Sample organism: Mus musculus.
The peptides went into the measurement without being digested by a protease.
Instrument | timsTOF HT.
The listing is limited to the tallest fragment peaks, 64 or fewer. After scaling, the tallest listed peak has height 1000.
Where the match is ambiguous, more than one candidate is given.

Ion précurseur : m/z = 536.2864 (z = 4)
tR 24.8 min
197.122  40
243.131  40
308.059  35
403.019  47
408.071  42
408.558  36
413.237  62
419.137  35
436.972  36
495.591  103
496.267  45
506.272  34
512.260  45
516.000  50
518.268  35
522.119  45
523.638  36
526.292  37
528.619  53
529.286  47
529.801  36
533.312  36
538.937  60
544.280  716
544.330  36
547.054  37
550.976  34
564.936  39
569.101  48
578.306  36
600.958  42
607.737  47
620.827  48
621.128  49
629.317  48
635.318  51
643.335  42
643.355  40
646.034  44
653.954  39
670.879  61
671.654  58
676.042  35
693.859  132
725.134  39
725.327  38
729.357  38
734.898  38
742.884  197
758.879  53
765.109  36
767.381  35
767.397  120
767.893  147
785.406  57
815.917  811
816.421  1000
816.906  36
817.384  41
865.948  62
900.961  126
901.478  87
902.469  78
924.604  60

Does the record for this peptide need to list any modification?
Yes: acetylation on the N-terminus.

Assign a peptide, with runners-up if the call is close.
(ac)-SLVAVPFYQKRHKHFDQ
Match confidence: 99%

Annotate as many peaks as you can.
- y12(2+) isotope, 816.42
- y12(2+), 815.92
- y12(3+), 544.28
- y11(2+) isotope, 767.89
- y10(2+), 693.86
- y14(2+), 900.96
- y11(2+), 767.40
- b8-H2O, 901.48
- b4, 413.24
- y11-NH3(2+), 758.88
- b2, 243.13
- b12(2+), 734.90
- y9(3+), 408.56